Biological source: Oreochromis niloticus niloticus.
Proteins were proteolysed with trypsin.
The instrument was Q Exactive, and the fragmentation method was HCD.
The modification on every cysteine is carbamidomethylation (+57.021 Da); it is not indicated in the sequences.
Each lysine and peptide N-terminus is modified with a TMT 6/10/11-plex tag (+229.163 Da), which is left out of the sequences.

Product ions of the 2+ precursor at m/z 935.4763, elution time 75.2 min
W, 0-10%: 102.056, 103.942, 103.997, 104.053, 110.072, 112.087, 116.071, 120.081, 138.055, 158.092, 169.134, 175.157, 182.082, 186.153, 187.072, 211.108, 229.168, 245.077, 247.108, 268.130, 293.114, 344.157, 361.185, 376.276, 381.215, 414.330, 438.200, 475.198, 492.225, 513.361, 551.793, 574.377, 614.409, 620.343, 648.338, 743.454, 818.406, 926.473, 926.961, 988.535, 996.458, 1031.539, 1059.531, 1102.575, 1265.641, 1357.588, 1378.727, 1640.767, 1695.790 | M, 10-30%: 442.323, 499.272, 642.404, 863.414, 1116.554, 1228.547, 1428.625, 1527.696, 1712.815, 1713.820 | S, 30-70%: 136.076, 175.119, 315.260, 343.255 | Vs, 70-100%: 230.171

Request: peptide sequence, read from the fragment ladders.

With a charge of 2+, the precursor at m/z 935.4763 amounts to 1868.938 Da as a neutral molecule.

In the y series, reading runs from the C-terminus and begins at water plus a proton (19.018):
y1 175.119: +156.101 = R
y? 361.185: +186.066 = a gap (could be W, or A + D, or E + G, in either order)
y? 492.225: +131.040 = M
y? 996.458: +504.233 = a gap, left open
y? 1228.547: +232.089 = a gap (could be M + T, in either order)
y? 1357.588: +129.041 = E
y? 1428.625: +71.037 = A
y? 1527.696: +99.071 = V
From the final y ion to the full peptide (MH+): 342.25 = L/I with the terminal +229.16

b ions read from the N-terminal end; the starting point is a proton (1.007):
b1 343.255: +342.248 = L/I with the terminal +229.16
b2 442.323: +99.068 = V
b3 513.361: +71.038 = A
b4 642.404: +129.043 = E
b5 743.454: +101.050 = T
b7 988.535: +245.081 = a gap (could be M + N, in either order)
b8 1102.575: +114.040 = N
b9 1265.641: +163.066 = Y
b10 1378.727: +113.086 = L/I

Joining the ladders at b 743.454 and y 996.458: 131.04 = M
Joining the ladders at b 988.535 and y 996.458: 114.04 = N

From these steps alone: LVAETMNNYLM[gap 186.066]R. I and L are not distinguished.

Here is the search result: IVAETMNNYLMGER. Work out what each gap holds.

186.066: GE, 186.064 by calculation
Peptide mass: 1868.933 Da (calculated).

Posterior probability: 0.99
Fragment assignments:
175.119  y1
361.185  y3
492.225  y4
996.458  y8
1228.547  y10
1357.588  y11
1428.625  y12
1527.696  y13
343.255  b1
442.323  b2
513.361  b3
642.404  b4
743.454  b5
988.535  b7
1102.575  b8
1265.641  b9
1378.727  b10
158.092  y1-NH3
344.157  y3-NH3
475.198  y4-NH3
315.260  a1
414.330  a2
614.409  a4
926.473  precursor-H2O++
926.961  precursor-NH3++
187.072  int GE
102.056  imm E
104.053  imm M
112.087  imm R-NH3
136.076  imm Y
230.171  whole tag